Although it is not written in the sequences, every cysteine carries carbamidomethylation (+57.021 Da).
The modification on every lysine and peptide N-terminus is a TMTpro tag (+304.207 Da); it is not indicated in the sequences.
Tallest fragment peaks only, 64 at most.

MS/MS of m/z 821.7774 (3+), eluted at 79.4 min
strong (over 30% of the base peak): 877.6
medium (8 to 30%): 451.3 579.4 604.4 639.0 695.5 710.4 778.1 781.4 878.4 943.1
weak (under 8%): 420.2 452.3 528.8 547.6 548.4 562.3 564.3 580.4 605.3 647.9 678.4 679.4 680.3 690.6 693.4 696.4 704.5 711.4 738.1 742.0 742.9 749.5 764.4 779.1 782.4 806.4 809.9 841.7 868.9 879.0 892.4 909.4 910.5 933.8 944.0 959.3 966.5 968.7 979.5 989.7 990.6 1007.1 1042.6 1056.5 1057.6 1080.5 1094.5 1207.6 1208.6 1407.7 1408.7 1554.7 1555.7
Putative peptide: DPYTGQQISLFQAMQK 0.99
Modifications: only the fixed ones
Molecular formula: C98[13C]14H177N23[15N]4O32S
Calculated monoisotopic mass: 2462.3125 Da
Precursor mass error: -0.9 ppm
Explained intensity: 76%
Peak assignments:
ion	m/z
y1	451.3
y2	579.4
y3	710.4
y5	909.4
y6	1056.5
y10 2+	749.5
b1	420.2
b3	680.3
b6	966.5
b7	1094.5
b8	1207.6
b8 2+	604.4
b9 2+	647.9
b10	1407.7
b10 2+	704.5
b11	1554.7
b11 2+	778.1
b13 2+	877.6
b14 2+	943.1
b15 2+	1007.1
y2-NH3	562.3
y3-NH3	693.4
b9-H2O 2+	639.0
b10-H2O 2+	695.5
y4 or b4	781.4
y1 isotope	452.3
y2 isotope	580.4
y3 isotope	711.4
y5 isotope	910.5
y6 isotope	1057.6
b8 isotope	1208.6
b10 isotope	1408.7
b11 isotope	1555.7

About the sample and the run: organism=Homo sapiens. Sample conditions: material: retina (macular punch inferior to fovea); mixed in multiplex: post-mortem interval 12 h and 18 h, 7 donors; fraction: high pH fraction 31% acetonitrile. Peptides were produced with trypsin as the protease. Recorded with CID fragmentation (instrument: Orbitrap Eclipse). Fragment tolerance: 0.5 m/z.